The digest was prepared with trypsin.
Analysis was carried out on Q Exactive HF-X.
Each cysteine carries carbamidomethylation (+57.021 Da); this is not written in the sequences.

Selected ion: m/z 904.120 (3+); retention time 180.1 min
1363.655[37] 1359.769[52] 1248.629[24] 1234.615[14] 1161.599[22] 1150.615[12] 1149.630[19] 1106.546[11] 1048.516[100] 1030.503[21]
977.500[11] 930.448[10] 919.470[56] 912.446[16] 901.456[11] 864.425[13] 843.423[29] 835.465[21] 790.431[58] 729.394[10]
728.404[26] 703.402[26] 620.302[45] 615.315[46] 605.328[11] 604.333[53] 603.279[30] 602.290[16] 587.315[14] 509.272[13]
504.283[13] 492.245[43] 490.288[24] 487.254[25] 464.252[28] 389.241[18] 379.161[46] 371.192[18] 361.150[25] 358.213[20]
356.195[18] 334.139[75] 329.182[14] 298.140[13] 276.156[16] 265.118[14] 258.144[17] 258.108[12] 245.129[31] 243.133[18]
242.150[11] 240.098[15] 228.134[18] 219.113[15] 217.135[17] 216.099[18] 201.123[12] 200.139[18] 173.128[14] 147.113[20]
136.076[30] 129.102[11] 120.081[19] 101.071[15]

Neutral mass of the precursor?
Using (m/z − 1.00728) × 3, the mass is 2709.338 Da.

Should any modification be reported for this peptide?
No.

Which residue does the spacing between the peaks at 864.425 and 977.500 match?
The gap is 113.075, which matches leucine or isoleucine (L/I), residue mass 113.084.

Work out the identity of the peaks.
- immonium Q, 101.071
- immonium F, 120.081
- y1-H2O+, 129.102
- immonium Y, 136.076
- y1+, 147.113
- int SI-CO, 173.128
- int NL-CO, 200.139
- int SI, 201.123
- int TN, 216.099
- int PF-CO, 217.135
- int NL, 228.134
- int EQ-H2O, 240.098
- int LQ, 242.150
- int LE, 243.133
- int PF, 245.129
- int EQ, 258.108
- y2-H2O+, 258.144
- b2+, 265.118
- y2+, 276.156
- int TNL, 329.182
- int NLQ, 356.195
- int PFL, 358.213
- b3-H2O+, 361.150
- int LEQ, 371.192
- b3+, 379.161
- y3+, 389.241
- a4+, 464.252
- int PFLE, 487.254
- y4+, 490.288
- b4+, 492.245
- b5-H2O+, 602.290
- b5-NH3+, 603.279
- y5+, 604.333
- int PFLEQ, 615.315
- b5+, 620.302
- y6+, 703.402
- y7+, 790.431
- b7+, 864.425
- y8-H2O+, 901.456
- y8+, 919.470
- b8+, 977.500
- y9-H2O+, 1030.503
- y9+, 1048.516
- b9+, 1106.546
- y10+, 1161.599
- b10+, 1234.615
- y11+, 1248.629
- y12+, 1363.655

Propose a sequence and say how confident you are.
YTNLQPFLEQIDSIEESVNTLEK
Confidence in the match: firm

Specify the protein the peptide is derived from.
Biogenesis of lysosome-related organelles complex 1 subunit 2 (DPMN_026832, A0A9D4LVY4, Dreissena polymorpha), residues 93 to 115.

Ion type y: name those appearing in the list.
y1, y2, y3, y4, y5, y6, y7, y8, y9, y10, y11 and y12.